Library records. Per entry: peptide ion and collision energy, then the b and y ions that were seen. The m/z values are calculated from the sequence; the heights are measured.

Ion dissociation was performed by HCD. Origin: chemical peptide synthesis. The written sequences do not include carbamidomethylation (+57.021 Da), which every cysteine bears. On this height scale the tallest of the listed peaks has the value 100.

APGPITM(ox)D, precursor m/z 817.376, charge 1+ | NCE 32
1) [169.097:14] "b2"
2) [226.119:18] "b3"
3) [281.080:24] "y2"
4) [323.171:13] "b4"
5) [382.128:98] "y3"
6) [436.255:100] "b5"
7) [537.303:30] "b6"
8) [592.265:69] "y5"
9) [649.286:41] "y6"
10) [684.339:16] "b7"
11) [746.339:87] "y7"

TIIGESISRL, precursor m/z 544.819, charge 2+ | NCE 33
1) [215.139:44] "b2"
2) [288.203:1] "y2"
3) [328.223:2] "b3"
4) [375.235:6] "y3"
5) [385.245:1] "b4"
6) [437.753:2] "y8^2+"
7) [488.319:5] "y4"
8) [575.351:21] "y5"
9) [704.394:13] "y6"
10) [761.415:94] "y7"
11) [874.499:100] "y8"

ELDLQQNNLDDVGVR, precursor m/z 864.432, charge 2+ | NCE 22
1) [175.119:31] "y1"
2) [243.134:11] "b2"
3) [331.209:71] "y3"
4) [358.161:28] "b3"
5) [430.277:16] "y4"
6) [471.245:18] "b4"
7) [545.304:25] "y5"
8) [599.304:28] "b5"
9) [629.313:30] "y11^2+"
10) [660.331:38] "y6"
11) [685.855:46] "y12^2+"
12) [727.362:20] "b6"
13) [743.368:95] "y13^2+"
14) [773.415:25] "y7"
15) [887.458:39] "y8"
16) [955.448:9] "b8"
17) [1001.501:73] "y9"
18) [1068.532:6] "b9"
19) [1129.560:100] "y10"
20) [1183.559:8] "b10"
21) [1257.618:59] "y11"
22) [1397.654:18] "b12"
23) [1485.729:12] "y13"

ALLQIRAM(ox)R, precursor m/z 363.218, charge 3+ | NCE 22
1) [185.128:8] "b2"
2) [331.692:3] "y5^2+"
3) [395.721:12] "y6^2+"
4) [452.263:100] "y7^2+"
5) [508.805:14] "y8^2+"

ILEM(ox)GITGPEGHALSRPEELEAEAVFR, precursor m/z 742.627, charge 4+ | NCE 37
1) [175.119:33] "y1"
2) [227.175:54] "b2"
3) [311.171:5] "y5^2+"
4) [322.187:8] "y2"
5) [356.218:14] "b3"
6) [421.256:3] "y3"
7) [492.293:29] "y4"
8) [503.253:2] "b4"
9) [532.275:5] "y9^2+"
10) [560.275:4] "b5"
11) [618.655:15] "y16^3+"
12) [621.336:11] "y5"
13) [626.306:4] "b12^2+"
14) [637.662:6] "y17^3+"
15) [645.322:8] "y11^2+"
16) [673.359:4] "b6"
17) [680.676:4] "y18^3+"
18) [692.373:28] "y6"
19) [713.027:37] "y19^3+"
20) [723.373:10] "y12^2+"
21) [732.034:47] "y20^3+"
22) [759.379:3] "b21^3+"
23) [765.717:38] "y21^3+"
24) [766.889:28] "y13^2+"
25) [803.412:8] "y22^3+"
26) [821.415:13] "y7"
27) [822.419:15] "y23^3+"
28) [823.431:59] "y14^2+"
29) [826.072:3] "b23^3+"
30) [831.428:4] "b8"
31) [858.949:100] "y15^2+"
32) [871.431:3] "y24^3+"
33) [914.445:3] "y25^3+"
34) [927.479:39] "y16^2+"
35) [928.481:20] "b9"
36) [934.499:13] "y8"
37) [955.990:70] "y17^2+"
38) [1020.511:26] "y18^2+"
39) [1063.542:11] "y9"
40) [1069.037:47] "y19^2+"
41) [1097.548:81] "y20^2+"
42) [1148.072:91] "y21^2+"
43) [1192.584:2] "y10"
44) [1204.614:5] "y22^2+"
45) [1233.125:23] "y23^2+"
46) [1289.637:23] "y11"

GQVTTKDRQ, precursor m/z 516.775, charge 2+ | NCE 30
1) [147.076:20] "y1"
2) [186.087:100] "b2"
3) [285.156:20] "b3"
4) [303.178:14] "y2"
5) [324.177:4] "y5^2+"
6) [365.690:1] "b7^2+"
7) [374.701:26] "y6^2+"
8) [386.203:7] "b4"
9) [418.204:13] "y3"
10) [424.235:46] "y7^2+"
11) [443.741:8] "b8^2+"
12) [487.251:2] "b5"
13) [488.265:5] "y8^2+"
14) [546.299:19] "y4"
15) [647.347:38] "y5"
16) [730.373:6] "b7"
17) [748.395:89] "y6"
18) [847.463:49] "y7"
19) [886.474:1] "b8"

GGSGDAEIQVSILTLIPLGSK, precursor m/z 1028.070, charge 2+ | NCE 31
1) [147.113:2] "y1"
2) [234.145:3] "y2"
3) [291.166:9] "y3"
4) [374.131:4] "b5"
5) [404.250:3] "y4"
6) [445.168:4] "b6"
7) [501.303:100] "y5"
8) [574.210:10] "b7"
9) [614.387:14] "y6"
10) [687.294:7] "b8"
11) [727.471:6] "y7"
12) [815.353:3] "b9"
13) [828.519:9] "y8"
14) [914.421:4] "b10"
15) [941.603:15] "y9"
16) [1001.453:2] "b11"
17) [1054.687:7] "y10"
18) [1141.719:19] "y11"
19) [1240.787:13] "y12"
20) [1368.846:10] "y13"
21) [1481.930:7] "y14"
22) [1610.973:3] "y15"
23) [1682.010:2] "y16"

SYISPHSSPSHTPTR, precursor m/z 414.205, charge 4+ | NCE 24
1) [175.119:4] "y1"
2) [251.103:27] "b2"
3) [306.167:4] "y5^2+"
4) [364.187:7] "b3"
5) [369.516:36] "y10^3+"
6) [373.219:34] "y3"
7) [398.209:7] "y7^2+"
8) [401.867:100] "y11^3+"
9) [430.878:39] "y12^3+"
10) [441.725:4] "y8^2+"
11) [468.572:55] "y13^3+"
12) [474.267:20] "y4"
13) [485.241:18] "y9^2+"
14) [522.927:9] "y14^3+"
15) [553.771:23] "y10^2+"
16) [602.297:38] "y11^2+"
17) [611.326:4] "y5"
18) [645.813:14] "y12^2+"
19) [795.411:5] "y7"
20) [882.443:2] "y8"
21) [969.475:7] "y9"

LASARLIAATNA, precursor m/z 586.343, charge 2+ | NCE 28
1) [185.128:45] "b2"
2) [204.098:86] "y2"
3) [272.160:5] "b3"
4) [305.146:46] "y3"
5) [363.237:3] "b7^2+"
6) [376.183:14] "y4"
7) [398.756:18] "b8^2+"
8) [434.274:22] "b9^2+"
9) [447.220:16] "y5"
10) [484.798:17] "b10^2+"
11) [499.299:10] "b5"
12) [541.819:10] "b11^2+"
13) [560.304:3] "y6"
14) [612.383:18] "b6"
15) [725.467:89] "b7"
16) [796.504:71] "b8"
17) [829.489:2] "y8"
18) [867.541:100] "b9"
19) [900.526:5] "y9"
20) [968.589:82] "b10"
21) [987.558:22] "y10"
22) [1058.595:5] "y11"
23) [1082.632:1] "b11"

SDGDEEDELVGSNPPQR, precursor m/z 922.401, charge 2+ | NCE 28
1) [175.119:4] "y1"
2) [203.066:2] "b2"
3) [375.115:6] "b4"
4) [400.230:9] "y3"
5) [497.283:77] "y4"
6) [504.157:5] "b5"
7) [611.326:15] "y5"
8) [633.200:7] "b6"
9) [698.358:12] "y6"
10) [748.227:7] "b7"
11) [755.379:100] "y7"
12) [854.448:42] "y8"
13) [877.269:10] "b8"
14) [967.532:21] "y9"
15) [990.353:16] "b9"
16) [1089.422:14] "b10"
17) [1096.575:9] "y10"
18) [1146.443:2] "b11"
19) [1211.601:13] "y11"
20) [1233.475:1] "b12"
21) [1340.644:5] "y12"
22) [1347.518:4] "b13"

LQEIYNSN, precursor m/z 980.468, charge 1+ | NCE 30
1) [133.061:4] "y1"
2) [220.093:8] "y2"
3) [242.150:51] "b2"
4) [334.136:10] "y3"
5) [371.193:100] "b3"
6) [484.277:18] "b4"
7) [497.199:9] "y4"
8) [610.283:3] "y5"
9) [647.340:5] "b5"

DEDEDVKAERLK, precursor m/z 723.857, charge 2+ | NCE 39
1) [147.113:11] "y1"
2) [245.077:100] "b2"
3) [260.197:5] "y2"
4) [360.104:92] "b3"
5) [372.740:8] "y6^2+"
6) [416.298:17] "y3"
7) [422.274:12] "y7^2+"
8) [479.788:7] "y8^2+"
9) [489.146:12] "b4"
10) [544.309:12] "y9^2+"
11) [545.341:18] "y4"
12) [594.262:6] "b10^2+"
13) [601.822:11] "y10^2+"
14) [604.173:16] "b5"
15) [616.378:100] "y5"
16) [666.344:6] "y11^2+"
17) [703.242:4] "b6"
18) [744.473:88] "y6"
19) [843.541:43] "y7"
20) [958.568:35] "y8"
21) [1087.611:12] "y9"
22) [1202.638:19] "y10"